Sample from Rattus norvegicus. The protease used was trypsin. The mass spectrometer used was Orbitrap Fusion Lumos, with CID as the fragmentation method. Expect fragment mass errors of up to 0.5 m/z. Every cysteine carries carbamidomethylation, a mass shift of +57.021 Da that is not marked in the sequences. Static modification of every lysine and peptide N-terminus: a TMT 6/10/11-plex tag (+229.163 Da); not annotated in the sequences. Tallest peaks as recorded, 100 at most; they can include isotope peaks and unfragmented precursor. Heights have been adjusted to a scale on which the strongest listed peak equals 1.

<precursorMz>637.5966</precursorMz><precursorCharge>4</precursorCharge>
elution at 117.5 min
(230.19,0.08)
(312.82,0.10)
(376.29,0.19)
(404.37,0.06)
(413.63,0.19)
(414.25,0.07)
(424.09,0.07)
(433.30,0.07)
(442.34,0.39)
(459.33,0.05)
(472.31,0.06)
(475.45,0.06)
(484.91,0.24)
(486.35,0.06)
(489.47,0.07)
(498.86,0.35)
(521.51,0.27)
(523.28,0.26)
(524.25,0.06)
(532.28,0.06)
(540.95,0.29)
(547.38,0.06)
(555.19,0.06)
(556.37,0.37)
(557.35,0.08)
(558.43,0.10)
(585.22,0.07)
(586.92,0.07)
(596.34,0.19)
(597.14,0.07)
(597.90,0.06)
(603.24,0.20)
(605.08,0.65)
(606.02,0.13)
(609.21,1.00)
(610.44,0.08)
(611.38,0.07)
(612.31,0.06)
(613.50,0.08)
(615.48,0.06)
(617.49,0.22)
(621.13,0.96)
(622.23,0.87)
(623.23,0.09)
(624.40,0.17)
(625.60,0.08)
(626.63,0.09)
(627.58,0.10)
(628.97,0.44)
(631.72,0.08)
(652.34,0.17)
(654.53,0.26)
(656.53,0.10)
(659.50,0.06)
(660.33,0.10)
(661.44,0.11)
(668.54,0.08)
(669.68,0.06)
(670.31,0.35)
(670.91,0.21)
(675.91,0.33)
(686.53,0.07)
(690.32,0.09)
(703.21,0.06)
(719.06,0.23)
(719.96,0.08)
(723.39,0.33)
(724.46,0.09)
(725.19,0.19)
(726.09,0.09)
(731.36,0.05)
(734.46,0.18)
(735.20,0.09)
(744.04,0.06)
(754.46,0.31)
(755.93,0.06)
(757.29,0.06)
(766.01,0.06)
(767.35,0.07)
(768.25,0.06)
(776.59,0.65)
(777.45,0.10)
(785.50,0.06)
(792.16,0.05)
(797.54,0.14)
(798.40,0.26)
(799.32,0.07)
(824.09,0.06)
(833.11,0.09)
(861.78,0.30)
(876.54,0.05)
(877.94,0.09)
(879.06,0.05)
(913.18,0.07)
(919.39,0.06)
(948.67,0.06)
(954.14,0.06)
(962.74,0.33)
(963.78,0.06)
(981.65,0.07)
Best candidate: GHSLSDGLDEVQKAEM(+15.99)K
Confidence in the match: secure, 99%
Chemical formula: C100[13C]12H186N25[15N]3O36S
Matched intensity: 55%
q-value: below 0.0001
Protein: Metaxin 2 (Mtx2, A0A8I5ZX94)
Position in protein: 96-112
Protein's organism: Rattus norvegicus
Interpreted peaks:
y1: 376.29
y2: 523.28
y3: 652.34
y4: 723.39
y5^2: 540.95
y6^2: 605.08
y7^2: 654.53
y8^2: 719.06
y9^2: 776.59
y10^2: 833.11
y11^2: 861.78
y13^2: 962.74
y16^3: 754.46
b4: 624.40
b4^2: 312.82
b6^2: 413.63
b7^2: 442.34
b8^2: 498.86
b9^2: 556.37
b10^2: 621.13
b11^2: 670.31
b12^2: 734.46
b13^2: 913.18
b13^3: 609.21
b14^2: 948.67
b15^3: 675.91
b11-H2O^2: 661.44
y2+i: 524.25
b4+i: 625.60
y4+i: 724.46